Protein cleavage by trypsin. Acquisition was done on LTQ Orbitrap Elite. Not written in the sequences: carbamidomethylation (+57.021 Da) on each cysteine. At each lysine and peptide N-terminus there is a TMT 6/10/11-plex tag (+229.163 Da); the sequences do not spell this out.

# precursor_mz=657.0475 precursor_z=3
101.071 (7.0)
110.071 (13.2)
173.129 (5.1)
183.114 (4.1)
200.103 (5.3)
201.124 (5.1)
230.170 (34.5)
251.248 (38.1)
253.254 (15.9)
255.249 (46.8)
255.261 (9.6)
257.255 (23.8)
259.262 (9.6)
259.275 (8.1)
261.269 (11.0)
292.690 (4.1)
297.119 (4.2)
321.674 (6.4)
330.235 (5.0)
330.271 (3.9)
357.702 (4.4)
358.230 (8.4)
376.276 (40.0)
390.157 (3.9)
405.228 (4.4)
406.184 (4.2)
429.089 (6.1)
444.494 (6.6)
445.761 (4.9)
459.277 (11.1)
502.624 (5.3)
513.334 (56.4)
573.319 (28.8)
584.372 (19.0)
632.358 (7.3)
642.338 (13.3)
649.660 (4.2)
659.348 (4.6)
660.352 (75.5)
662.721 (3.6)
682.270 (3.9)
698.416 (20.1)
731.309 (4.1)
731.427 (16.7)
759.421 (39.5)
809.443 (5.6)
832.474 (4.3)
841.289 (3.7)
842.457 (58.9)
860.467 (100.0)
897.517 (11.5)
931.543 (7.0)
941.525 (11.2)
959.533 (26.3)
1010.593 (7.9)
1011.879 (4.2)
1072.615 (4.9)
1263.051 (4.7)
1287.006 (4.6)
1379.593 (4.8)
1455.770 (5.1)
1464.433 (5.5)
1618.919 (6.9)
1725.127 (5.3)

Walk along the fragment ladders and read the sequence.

Neutral mass 1968.121 Da (precursor m/z 657.0475, 3+).

y series from the C-terminal end, starting value H2O + H+ (19.018):
y1 376.276: +357.258 = K(+229.16)
y2 513.334: +137.058 = H
y3 584.372: +71.038 = A
y4 698.416: +114.044 = N
y6 897.517: +199.101 = a gap that could be A + Q
y7 1010.593: +113.076 = L/I
MH+ minus the last y ion: 958.53 = unidentified residues

For the b series, read from the N-terminus and start from a proton (1.007):
b1 358.230: +357.223 = Q with the terminal +229.16
b2 459.277: +101.047 = T
b3 573.319: +114.042 = N
b4 660.352: +87.033 = S
b5 759.421: +99.069 = V
b6 860.467: +101.046 = T
b7 959.533: +99.066 = V
b8 1072.615: +113.082 = L/I

Putting the steps together: QTNSVTVL[gap 199.101]NAHK. This is not a full sequence. I and L are not distinguished.

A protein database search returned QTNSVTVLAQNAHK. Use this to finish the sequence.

AQ weighs 199.096, for the gap of 199.101.
Peptide mass: 1968.116 Da (calculated).

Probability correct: 99%
Fragment annotation: 376.276: y1; 513.334: y2; 584.372: y3; 292.690: y3²⁺; 698.416: y4; 897.517: y6; 1010.593: y7; 358.230: b1; 459.277: b2; 573.319: b3; 660.352: b4; 759.421: b5; 860.467: b6; 959.533: b7; 1072.615: b8; 809.443: y5-NH3; 405.228: y5-NH3²⁺; 642.338: b4-H2O; 842.457: b6-H2O; 941.525: b7-H2O; 330.235: a1; 632.358: a4; 731.427: a5; 832.474: a6; 931.543: a7; 173.129: int. VT-CO; 183.114: int. VT-H2O; 200.103: int. AQ; 201.124: int. VT; 101.071: immonium Q; 110.071: immonium H; 230.170: intact tag